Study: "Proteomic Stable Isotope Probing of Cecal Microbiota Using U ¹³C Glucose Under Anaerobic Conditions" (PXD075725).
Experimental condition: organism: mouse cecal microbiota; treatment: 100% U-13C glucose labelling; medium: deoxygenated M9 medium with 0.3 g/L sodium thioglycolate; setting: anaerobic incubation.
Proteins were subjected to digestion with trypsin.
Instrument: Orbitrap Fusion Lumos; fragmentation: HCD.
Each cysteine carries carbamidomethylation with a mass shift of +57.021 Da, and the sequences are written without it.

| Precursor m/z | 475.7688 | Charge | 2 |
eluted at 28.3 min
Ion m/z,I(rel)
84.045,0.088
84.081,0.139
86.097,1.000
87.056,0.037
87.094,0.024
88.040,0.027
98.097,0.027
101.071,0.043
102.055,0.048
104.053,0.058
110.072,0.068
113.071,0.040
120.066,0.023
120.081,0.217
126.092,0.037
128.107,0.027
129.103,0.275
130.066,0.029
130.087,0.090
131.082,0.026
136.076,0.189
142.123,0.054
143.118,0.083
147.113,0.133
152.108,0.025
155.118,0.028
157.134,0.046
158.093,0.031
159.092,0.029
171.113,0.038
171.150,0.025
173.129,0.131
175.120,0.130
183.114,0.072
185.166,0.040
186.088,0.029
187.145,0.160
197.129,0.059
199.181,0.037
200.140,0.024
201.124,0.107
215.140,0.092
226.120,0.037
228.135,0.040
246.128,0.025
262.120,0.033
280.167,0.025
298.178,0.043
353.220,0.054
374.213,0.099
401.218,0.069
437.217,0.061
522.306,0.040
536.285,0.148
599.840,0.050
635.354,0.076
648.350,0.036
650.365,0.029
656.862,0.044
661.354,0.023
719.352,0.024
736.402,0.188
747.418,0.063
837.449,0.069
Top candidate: ITTVVFDR
Match probability: 99%
Modifications: none
Molecular formula: C43H71N11O13
Mass error: -0.2 ppm
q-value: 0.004
Measured neutral mass: 949.523 Da
Specificity: one end was not made by the enzyme
Interpreted peaks:
imm. L/I: 86.097
imm. D: 88.040
imm. F: 120.081
y1-NH3: 158.093
internal TV-CO: 173.129
y1: 175.120
internal TV-H2O: 183.114
a2: 187.145
b2-H2O: 197.129
internal TV: 201.124
b2: 215.140
b3-H2O: 298.178
y3: 437.217
y4: 536.285
y5: 635.354
y6: 736.402
y7: 837.449